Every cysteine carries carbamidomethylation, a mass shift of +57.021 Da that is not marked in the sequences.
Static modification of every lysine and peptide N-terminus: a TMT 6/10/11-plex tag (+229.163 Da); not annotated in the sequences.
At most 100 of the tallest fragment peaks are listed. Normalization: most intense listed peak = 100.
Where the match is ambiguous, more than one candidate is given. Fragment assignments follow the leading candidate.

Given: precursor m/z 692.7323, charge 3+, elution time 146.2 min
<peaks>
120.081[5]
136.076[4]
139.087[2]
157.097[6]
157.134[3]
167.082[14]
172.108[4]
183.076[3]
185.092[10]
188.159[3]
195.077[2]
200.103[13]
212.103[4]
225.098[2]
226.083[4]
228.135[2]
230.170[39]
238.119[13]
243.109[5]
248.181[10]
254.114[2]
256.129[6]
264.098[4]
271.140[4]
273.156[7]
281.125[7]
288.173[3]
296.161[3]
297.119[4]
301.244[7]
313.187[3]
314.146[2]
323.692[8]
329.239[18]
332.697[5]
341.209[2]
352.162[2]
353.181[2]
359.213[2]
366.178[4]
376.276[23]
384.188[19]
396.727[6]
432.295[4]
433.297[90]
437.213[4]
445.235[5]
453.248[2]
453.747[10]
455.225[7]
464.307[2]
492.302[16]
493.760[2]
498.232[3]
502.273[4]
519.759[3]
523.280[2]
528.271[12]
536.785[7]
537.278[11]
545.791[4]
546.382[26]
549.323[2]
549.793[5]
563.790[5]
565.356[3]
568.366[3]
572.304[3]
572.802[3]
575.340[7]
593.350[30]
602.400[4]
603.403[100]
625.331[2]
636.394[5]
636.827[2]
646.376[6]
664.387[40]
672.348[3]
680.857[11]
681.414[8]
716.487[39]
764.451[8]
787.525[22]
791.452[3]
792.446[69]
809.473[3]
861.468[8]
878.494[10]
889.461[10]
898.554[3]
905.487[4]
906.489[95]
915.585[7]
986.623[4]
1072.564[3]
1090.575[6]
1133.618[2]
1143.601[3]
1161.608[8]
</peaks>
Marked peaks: 603.403 -> y4, 906.489 -> b6, 433.297 -> y2, 792.446 -> b5, 664.387 -> b4, 230.170 -> whole tag, 716.487 -> y5, 593.350 -> b3, 546.382 -> y3, 376.276 -> y1, 787.525 -> y6, 384.188 -> internal-PSAQ, 329.239 -> b1, 492.302 -> b2, 167.082 -> internal-PS-H2O, 200.103 -> internal-AQ, 238.119 -> internal-PSA-H2O, 878.494 -> a6, 889.461 -> b6-NH3, 185.092 -> internal-PS, 1161.608 -> b9, 764.451 -> a5, 915.585 -> y7, 575.340 -> b3-H2O, 455.225 -> internal-PSAQA, 301.244 -> a1, 1090.575 -> b8, 646.376 -> b4-H2O, 157.097 -> internal-PS-CO, 256.129 -> internal-PSA, 243.109 -> internal-QN, 636.394 -> a4, 212.103 -> internal-NP, 986.623 -> y8, 136.076 -> immonium Y, 271.140 -> internal-AQA, 172.108 -> internal-AQ-CO, 898.554 -> y7-NH3, 565.356 -> a3, 1072.564 -> b8-H2O, 1143.601 -> b9-H2O, 313.187 -> internal-QAL, 464.307 -> a2, 314.146 -> internal-AQN, 1133.618 -> a9, 228.135 -> internal-GLG
Match: VYTAQNPSAQALGLGK (near certain, 99%)
Mods: only the fixed ones
Monoisotopic mass: 2075.1781 Da
Share of listed intensity explained: 78%
Source protein: Tissue-type plasminogen activator (PLAT, P00750)
Location: 248-263
Species: Homo sapiens
Observed mass: 2075.175 Da

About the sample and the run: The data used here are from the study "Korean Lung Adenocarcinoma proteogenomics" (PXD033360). Sample: Homo sapiens. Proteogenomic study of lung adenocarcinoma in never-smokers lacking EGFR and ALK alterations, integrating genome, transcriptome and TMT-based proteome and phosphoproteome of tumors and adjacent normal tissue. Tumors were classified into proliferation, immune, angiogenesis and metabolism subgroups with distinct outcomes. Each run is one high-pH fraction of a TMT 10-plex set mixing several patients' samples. Digestion was done with trypsin. Fragmentation: HCD; instrument: Q Exactive.